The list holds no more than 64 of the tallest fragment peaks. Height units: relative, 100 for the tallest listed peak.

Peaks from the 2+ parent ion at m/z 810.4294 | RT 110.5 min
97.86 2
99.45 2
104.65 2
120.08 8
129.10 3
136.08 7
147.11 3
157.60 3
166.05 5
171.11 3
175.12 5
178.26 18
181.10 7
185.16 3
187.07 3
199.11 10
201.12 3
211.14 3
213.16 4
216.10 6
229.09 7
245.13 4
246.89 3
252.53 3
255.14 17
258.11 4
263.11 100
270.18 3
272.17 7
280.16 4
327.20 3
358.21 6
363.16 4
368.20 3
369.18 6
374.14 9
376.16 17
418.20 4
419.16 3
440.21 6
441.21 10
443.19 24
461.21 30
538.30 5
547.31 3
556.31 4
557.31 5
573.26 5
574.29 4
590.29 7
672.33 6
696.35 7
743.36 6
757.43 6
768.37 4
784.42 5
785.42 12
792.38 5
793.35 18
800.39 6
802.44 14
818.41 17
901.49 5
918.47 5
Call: LVNTFNLPFLPTPM[+15.9949] (prob. 98%)
Calculated monoisotopic mass: 1618.8429 Da | Explained intensity: 53% | Bond coverage: 7 of 13 | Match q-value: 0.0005 | Observed mass: 1618.844 Da | Termini: one end was not made by the enzyme | Order not fixed by the main ion series: L1-V2, T4-L7, P8-F9, P11-T12
Annotated peaks: y2+ 263.11, y4+ 461.21, y4-H2O+ 443.19, y7+ 818.41, b7+ 802.44, b7-NH3+ 785.42, y2-CH4SO+ 199.11, imm. F 120.08, internal LPF 358.21, y7-H2O+ 800.39, b6-NH3+ 672.33, internal NT 216.10, b5-H2O+ 557.31, y1+ 166.05, internal NTF 363.16, y5+ 574.29, internal PF 245.13, b2+ 213.16, internal PFLPT 556.31, a2+ 185.16, internal LP 211.14, b3+ 327.20

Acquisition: Conditions of this sample: organism: Saccharomyces cerevisiae. The sample was digested using trypsin. Fragmentation was done with HCD.